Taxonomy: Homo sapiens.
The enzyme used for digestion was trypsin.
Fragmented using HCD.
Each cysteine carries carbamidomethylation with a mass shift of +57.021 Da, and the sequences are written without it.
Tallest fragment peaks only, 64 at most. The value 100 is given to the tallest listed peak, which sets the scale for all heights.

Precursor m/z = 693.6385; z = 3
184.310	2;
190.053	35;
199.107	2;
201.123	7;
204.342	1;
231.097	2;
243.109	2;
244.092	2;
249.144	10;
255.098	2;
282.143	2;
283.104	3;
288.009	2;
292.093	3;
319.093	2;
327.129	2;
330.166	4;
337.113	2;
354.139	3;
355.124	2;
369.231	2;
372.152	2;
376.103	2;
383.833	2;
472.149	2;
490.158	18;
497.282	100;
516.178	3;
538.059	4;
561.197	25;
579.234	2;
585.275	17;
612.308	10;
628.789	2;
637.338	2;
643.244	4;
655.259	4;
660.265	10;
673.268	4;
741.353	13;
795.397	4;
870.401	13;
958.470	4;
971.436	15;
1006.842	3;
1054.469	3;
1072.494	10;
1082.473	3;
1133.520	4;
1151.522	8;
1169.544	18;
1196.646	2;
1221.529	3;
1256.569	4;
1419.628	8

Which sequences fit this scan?
* [Acetyl]-M[Oxidation]ENGAVYSPTTEEDPGPAR: 0.99

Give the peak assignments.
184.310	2 [none];
190.053	35 [b1];
199.107	2 [PT internal];
201.123	7 [none];
204.342	1 [none];
231.097	2 [TE internal];
243.109	2 [NGA internal];
244.092	2 [EN internal];
249.144	10 [y5^2];
255.098	2 [b2-64];
282.143	2 [none];
283.104	3 [none];
288.009	2 [none];
292.093	3 [none];
319.093	2 [b2];
327.129	2 [none];
330.166	4 [none];
337.113	2 [none];
354.139	3 [none];
355.124	2 [none];
369.231	2 [none];
372.152	2 [ENGA internal];
376.103	2 [none];
383.833	2 [none];
472.149	2 [b4-18];
490.158	18 [b4];
497.282	100 [y5];
516.178	3 [none];
538.059	4 [none];
561.197	25 [b5];
579.234	2 [none];
585.275	17 [y11^2];
612.308	10 [y6];
628.789	2 [y12^2];
637.338	2 [none];
643.244	4 [b6-17];
655.259	4 [none];
660.265	10 [b6];
673.268	4 [PTTEED internal];
741.353	13 [y7];
795.397	4 [none];
870.401	13 [y8];
958.470	4 [none];
971.436	15 [y9];
1006.842	3 [none];
1054.469	3 [y10-18];
1072.494	10 [y10];
1082.473	3 [none];
1133.520	4 [none];
1151.522	8 [y11-18];
1169.544	18 [y11];
1196.646	2 [none];
1221.529	3 [none];
1256.569	4 [y12];
1419.628	8 [y13]